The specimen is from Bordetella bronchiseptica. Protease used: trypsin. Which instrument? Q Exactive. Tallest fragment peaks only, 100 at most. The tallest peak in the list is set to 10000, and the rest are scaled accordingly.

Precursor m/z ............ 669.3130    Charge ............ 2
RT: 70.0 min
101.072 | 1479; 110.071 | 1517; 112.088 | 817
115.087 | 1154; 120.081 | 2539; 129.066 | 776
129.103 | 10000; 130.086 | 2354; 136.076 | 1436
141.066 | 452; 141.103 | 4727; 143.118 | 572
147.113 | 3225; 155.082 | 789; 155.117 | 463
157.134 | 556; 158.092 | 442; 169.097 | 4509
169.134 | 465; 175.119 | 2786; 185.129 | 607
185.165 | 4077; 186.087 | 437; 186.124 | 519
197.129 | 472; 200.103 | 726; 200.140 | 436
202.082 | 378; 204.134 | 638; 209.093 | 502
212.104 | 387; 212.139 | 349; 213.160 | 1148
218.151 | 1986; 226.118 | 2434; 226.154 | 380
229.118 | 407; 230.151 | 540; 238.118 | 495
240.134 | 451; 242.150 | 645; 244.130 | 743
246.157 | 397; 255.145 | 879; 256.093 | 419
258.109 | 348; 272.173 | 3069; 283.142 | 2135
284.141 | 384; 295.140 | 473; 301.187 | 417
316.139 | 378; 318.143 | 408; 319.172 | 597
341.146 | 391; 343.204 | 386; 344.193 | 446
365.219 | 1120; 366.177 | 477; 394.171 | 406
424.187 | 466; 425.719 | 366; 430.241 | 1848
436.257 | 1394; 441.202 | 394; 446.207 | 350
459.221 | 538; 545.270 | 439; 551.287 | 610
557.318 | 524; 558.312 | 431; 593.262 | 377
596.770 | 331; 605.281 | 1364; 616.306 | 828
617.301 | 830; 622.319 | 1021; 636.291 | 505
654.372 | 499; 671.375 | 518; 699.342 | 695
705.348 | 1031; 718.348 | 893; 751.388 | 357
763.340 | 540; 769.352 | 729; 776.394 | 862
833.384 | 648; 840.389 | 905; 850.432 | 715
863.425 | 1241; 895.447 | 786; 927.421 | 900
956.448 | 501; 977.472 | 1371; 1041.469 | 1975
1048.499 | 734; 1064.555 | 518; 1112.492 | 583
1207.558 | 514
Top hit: GAPANSAM[+15.9949]ADAFAK
Confidence: firm
Next best: -
Calculated monoisotopic mass: 1336.6082 Da
Precursor error: +2.5 ppm
Bonds covered: 12 of 13
Organism: Bordetella bronchiseptica
Observed mass: 1336.611 Da
Marked peaks:
ion	m/z
y1 +K	147.113
y2 +A	218.151
y3 +F	365.219
y4 +A	436.257
y5 +D	551.287
y6 +A	622.319
y7 +M[+15.9949]	769.352
y8 +A	840.389
y9 +S	927.421
y10 +N	1041.469
y11 +A	1112.492
y12^2 +P	605.281
b2 +GA	129.066
b3 +P	226.118
y1-H2O	129.103
y1-NH3	130.086
y2-H2O	200.140
y8-CH4SO	776.394
y9-CH4SO	863.425
y10-CH4SO	977.472
y11-CH4SO	1048.499
y12-NH3^2	596.770
b5-NH3	394.171
a2	101.072
APA internal	240.134
ADA internal	258.109
PAN internal	283.142
imm F	120.081